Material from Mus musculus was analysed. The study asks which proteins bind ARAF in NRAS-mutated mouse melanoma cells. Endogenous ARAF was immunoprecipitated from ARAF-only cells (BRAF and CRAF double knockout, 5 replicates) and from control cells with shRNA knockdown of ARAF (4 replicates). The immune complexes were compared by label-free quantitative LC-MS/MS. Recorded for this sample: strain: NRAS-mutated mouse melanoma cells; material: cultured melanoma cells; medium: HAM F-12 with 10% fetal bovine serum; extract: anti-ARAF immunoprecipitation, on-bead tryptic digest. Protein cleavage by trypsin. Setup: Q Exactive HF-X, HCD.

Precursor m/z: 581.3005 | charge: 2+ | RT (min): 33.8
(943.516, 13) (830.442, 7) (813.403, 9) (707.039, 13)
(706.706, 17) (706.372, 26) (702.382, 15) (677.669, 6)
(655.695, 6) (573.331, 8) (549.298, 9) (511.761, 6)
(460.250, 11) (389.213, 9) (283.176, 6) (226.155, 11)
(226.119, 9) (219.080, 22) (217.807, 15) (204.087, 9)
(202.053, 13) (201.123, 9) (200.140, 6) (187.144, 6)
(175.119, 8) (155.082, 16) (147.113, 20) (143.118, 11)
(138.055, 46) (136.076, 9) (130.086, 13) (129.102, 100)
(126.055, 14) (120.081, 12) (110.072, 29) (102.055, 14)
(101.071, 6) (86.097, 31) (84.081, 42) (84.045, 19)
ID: AM(ox)LQEIANQK (99%)
Modified residues: oxidation on M2
Molecular formula: C48H84N14O17S
Mass error: +0.4 ppm
Cleavages seen: 7 of 9
Source protein: Histone deacetylase complex subunit SAP130 (Sap130, Q8BIH0)
Location: 937-946
Organism: Mus musculus
Fragment matches: 84.045 (E-18 immonium); 84.081 (K-17 immonium); 86.097 (L/I immonium); 101.071 (Q immonium); 102.055 (E immonium); 129.102 (y1-18); 130.086 (y1-17); 147.113 (y1); 155.082 (b2-64); 219.080 (b2); 389.213 (y3); 460.250 (y4); 549.298 (precursor-64(2+)); 573.331 (y5); 702.382 (y6); 813.403 (y7-17); 830.442 (y7); 943.516 (y8)